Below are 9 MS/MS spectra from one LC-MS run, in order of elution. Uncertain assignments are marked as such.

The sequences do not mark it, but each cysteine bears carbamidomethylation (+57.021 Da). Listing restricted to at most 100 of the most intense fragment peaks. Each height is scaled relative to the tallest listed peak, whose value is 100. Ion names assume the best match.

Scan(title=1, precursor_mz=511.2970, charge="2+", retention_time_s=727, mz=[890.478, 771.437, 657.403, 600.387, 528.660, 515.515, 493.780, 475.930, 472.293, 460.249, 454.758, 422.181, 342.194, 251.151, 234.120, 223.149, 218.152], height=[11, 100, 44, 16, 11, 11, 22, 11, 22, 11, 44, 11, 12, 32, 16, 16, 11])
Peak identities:
  251.15 b_2
  454.76 y_8^2+
  472.29 y_4
  600.39 y_5
  657.40 y_6
  771.44 y_7
  890.48 y_8-18
Candidate sequences:
- LHNGKLPSR | 0.99
Error: -3.3 ppm | Bonds covered: 5 of 8 | Protein match: Basement membrane-specific heparan sulfate proteoglycan core protein (Hspg2, Q05793)

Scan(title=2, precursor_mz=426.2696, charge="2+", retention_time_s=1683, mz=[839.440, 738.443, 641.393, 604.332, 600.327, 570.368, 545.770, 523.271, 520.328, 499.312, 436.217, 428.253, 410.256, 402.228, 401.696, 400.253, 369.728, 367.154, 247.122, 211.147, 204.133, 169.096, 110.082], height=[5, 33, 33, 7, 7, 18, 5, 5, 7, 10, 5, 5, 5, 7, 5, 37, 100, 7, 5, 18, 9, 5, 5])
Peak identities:
  169.10 PA internal
  204.13 y_2
  211.15 b_2
  369.73 y_8^2+
  400.25 y_4
  499.31 y_5
  570.37 y_6
  641.39 y_7
  738.44 y_8
Candidate sequences:
- IPAAVPVGK | 0.99
Error: -3.5 ppm | Bonds covered: 6 of 8 | Protein match: Junctional adhesion molecule C (Jam3, Q9D8B7)

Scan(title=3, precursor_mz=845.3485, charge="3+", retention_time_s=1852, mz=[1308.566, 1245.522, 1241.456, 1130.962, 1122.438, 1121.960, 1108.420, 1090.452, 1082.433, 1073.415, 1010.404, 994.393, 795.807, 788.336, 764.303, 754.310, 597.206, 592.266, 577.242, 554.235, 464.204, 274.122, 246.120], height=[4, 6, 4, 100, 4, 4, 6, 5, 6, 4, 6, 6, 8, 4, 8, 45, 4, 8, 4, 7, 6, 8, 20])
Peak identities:
  274.12 b_2
  554.24 b_6-18
  754.31 y_20^3+
  764.30 y_6
  795.81 y_13^2+
  994.39 y_8
  1010.40 y_17^2+
  1073.42 y_19-18^2+
  1082.43 y_19^2+
  1108.42 y_9
  1121.96 y_20-18^2+
  1122.44 y_20-17^2+
  1130.96 y_20^2+
Candidate sequences:
- CLPGSGICVGCQHNTEGDQCER | 0.90
Error: +1.3 ppm | Bonds covered: 7 of 21

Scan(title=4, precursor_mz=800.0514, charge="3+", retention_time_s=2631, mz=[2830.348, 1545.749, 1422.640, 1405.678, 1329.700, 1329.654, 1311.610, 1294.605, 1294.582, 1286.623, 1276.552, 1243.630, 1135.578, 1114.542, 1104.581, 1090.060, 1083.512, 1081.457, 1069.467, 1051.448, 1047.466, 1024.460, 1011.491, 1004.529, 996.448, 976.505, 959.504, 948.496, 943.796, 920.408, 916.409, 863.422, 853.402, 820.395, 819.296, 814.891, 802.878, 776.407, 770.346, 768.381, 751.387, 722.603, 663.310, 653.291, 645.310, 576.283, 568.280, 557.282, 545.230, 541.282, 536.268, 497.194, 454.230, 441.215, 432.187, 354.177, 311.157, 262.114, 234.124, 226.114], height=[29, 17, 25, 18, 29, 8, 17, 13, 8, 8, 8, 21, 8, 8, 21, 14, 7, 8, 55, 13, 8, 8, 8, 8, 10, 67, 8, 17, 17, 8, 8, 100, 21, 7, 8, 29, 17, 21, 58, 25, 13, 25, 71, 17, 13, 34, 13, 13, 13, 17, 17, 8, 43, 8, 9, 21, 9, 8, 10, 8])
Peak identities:
  354.18 PQQ internal
  454.23 PQLD internal
  541.28 b_5
  576.28 y_5
  653.29 PDSPQQ internal
  663.31 y_6
  770.35 b_7
  814.89 y_15^2+
  863.42 y_8
  976.51 y_9
  1051.45 b_10-18
  1069.47 b_10
  1104.58 y_10
  1276.55 b_12-18
  1294.58 b_12
  1329.65 y_12
  1422.64 b_13
Candidate sequences:
- MAPQLDNPDSPQQISISNSEAR | 0.90
Error: +3.9 ppm | Bonds covered: 8 of 21 | Protein match: Laminin subunit alpha-2 (Lama2, Q60675)

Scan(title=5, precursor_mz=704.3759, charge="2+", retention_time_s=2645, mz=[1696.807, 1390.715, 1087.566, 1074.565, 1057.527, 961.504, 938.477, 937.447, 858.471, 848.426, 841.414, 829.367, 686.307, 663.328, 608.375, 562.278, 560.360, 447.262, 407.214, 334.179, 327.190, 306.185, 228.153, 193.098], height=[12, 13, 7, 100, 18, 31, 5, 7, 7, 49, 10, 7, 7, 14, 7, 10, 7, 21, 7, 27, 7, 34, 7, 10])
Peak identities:
  306.19 a_3
  334.18 b_3
  663.33 y_6
  1057.53 y_10-17
  1074.57 y_10
  1087.57 b_10-18
Candidate sequences:
- SVFQLVAQTMGAR | 0.40
- SVFLQVAQTMGAR | 0.20

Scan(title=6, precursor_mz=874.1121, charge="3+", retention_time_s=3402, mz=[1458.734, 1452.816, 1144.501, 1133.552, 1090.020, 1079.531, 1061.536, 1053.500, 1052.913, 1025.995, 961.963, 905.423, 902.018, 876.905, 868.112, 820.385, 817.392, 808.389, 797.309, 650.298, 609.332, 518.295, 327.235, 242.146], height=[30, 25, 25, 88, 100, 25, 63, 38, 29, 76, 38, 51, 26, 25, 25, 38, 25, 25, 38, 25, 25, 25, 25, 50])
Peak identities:
  242.15 b_3
  609.33 b_8-18
  650.30 y_6
  820.39 y_16^2+
  868.11 prec-18^3+
  876.91 y_17^2+
  905.42 y_18^2+
  961.96 y_19^2+
  1026.00 y_21^2+
  1053.50 y_10
  1061.54 y_22^2+
  1090.02 y_23^2+
  1133.55 y_24^2+
Candidate sequences:
- LGALSGAGALGLASYGAHGAQFPDAYGK | 0.90
Error: +2.4 ppm | Bonds covered: 11 of 27 | Protein match: Transmembrane protein 256 (Tmem256, Q5F285)

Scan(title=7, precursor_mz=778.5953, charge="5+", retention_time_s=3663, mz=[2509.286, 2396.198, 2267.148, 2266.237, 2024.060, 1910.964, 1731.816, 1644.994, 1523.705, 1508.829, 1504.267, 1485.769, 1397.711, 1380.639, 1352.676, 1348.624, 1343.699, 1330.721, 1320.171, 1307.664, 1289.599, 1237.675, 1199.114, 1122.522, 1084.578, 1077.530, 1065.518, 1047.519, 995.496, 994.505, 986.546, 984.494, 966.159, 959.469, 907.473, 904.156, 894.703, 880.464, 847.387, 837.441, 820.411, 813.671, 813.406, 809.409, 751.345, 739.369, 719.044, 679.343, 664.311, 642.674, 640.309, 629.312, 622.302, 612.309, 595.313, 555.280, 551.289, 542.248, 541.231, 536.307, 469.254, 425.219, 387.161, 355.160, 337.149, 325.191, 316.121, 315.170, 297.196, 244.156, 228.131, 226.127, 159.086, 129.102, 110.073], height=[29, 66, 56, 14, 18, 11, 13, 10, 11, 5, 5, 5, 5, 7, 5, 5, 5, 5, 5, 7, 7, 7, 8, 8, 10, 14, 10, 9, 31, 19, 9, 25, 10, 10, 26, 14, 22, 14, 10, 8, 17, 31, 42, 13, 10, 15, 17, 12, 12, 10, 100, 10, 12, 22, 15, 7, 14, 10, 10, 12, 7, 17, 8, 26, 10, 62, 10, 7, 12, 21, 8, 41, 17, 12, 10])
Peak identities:
  110.07 immonium H
  129.10 y_1-18
  297.20 y_5^2+
  316.12 b_2
  337.15 EPQ-18 internal
  355.16 EPQ internal
  387.16 WAE internal
  541.23 b_4
  612.31 a_5
  622.30 b_5-18
  640.31 b_5
  820.41 y_16^2+
  907.47 y_8
  994.51 y_9
  1077.53 y_20^2+
  1380.64 b_11
  1485.77 y_14
  2267.15 y_21
  2396.20 y_22
  2509.29 y_23
Candidate sequences:
- WEPQVPEQWAELELMVQRPGPVSAHSPCGHVLPK | 0.90
Error: +4.1 ppm | Bonds covered: 12 of 33 | Protein match: Laminin subunit beta-2 (Lamb2, Q61292)

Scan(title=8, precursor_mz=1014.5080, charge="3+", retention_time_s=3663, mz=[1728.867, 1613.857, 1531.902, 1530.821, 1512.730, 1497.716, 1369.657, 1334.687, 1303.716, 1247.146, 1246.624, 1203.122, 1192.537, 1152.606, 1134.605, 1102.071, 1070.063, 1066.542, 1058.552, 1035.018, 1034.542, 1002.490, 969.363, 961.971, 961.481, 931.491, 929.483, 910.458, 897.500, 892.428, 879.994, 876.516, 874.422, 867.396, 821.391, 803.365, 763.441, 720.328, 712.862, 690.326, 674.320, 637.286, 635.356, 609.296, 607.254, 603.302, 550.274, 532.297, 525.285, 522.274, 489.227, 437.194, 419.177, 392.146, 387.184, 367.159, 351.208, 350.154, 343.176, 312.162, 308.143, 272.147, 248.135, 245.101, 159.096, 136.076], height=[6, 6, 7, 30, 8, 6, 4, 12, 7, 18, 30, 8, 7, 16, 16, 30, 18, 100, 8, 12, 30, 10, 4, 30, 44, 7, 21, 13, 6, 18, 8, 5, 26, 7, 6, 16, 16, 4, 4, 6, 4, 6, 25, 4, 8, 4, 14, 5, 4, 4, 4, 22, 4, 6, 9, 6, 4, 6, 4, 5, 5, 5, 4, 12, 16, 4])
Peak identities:
  136.08 immonium Y
  350.15 YW internal
  419.18 b_3-18
  522.27 a_4
  550.27 b_4
  635.36 y_5
  637.29 b_5
  720.33 b_6-18
  763.44 y_6
  821.39 b_7-18
  876.52 y_7
  892.43 b_8-18
  961.48 y_16^2+
  1034.54 y_18-64^2+
  1066.54 y_18^2+
  1070.06 y_19-64^2+
  1102.07 y_19^2+
  1134.61 y_9
  1152.61 y_20^2+
  1203.12 y_21^2+
  1246.62 y_22^2+
  1334.69 y_11
  1530.82 y_13
  1613.86 y_14-64
Candidate sequences:
- SYWLSTTAPLPM[Oxidation]M[Oxidation]PVAEEEIKPYISR | 0.90
Error: +3.2 ppm | Bonds covered: 12 of 25 | Protein match: Collagen alpha-2(IV) chain (Col4a2, P08122)

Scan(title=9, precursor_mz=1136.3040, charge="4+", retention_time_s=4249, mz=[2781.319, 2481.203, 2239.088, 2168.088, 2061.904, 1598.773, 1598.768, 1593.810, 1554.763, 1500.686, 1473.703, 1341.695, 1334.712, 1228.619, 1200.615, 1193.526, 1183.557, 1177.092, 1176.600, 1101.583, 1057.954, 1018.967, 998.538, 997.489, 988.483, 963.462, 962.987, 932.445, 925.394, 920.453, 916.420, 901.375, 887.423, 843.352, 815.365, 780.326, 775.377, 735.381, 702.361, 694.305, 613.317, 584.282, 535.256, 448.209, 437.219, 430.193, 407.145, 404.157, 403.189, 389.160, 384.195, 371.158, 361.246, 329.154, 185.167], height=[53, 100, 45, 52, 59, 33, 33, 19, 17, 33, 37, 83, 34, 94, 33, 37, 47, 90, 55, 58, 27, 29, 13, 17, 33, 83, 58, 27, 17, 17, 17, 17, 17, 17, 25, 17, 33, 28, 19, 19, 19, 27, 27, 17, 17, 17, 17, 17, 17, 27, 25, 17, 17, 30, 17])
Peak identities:
  185.17 a_2
  361.25 y_3
  735.38 b_12^2+
  775.38 b_6
  887.42 y_7
  962.99 y_16^2+
  988.48 y_8
  1101.58 y_9
  1176.60 y_20^2+
  1177.09 y_20^2+ isotope
  1228.62 b_10
  1341.70 b_11
  1598.77 b_13
  2168.09 y_18
  2239.09 y_19
  2481.20 y_21
  2781.32 y_23
Candidate sequences:
- VIDFHYPNELLQEYNWELADQPQNLEEILTHCQTTLK | 0.90
Error: +0.4 ppm | Bonds covered: 15 of 36 | Protein match: Glutamate decarboxylase 2 (Gad2, P48320)

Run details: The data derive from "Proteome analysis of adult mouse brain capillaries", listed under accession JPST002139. Biological source: Mus musculus. Brain capillary fractions isolated from single mouse brains and whole brain lysates; trypsin digestion with phase transfer surfactant; nanoLC on TripleTOF, information-dependent acquisition (IDA) and DIA/SWATH for quantification. Recorded for this sample: time: adult. The proteins were cleaved with trypsin. Tandem mass spectra were obtained on TripleTOF 5600.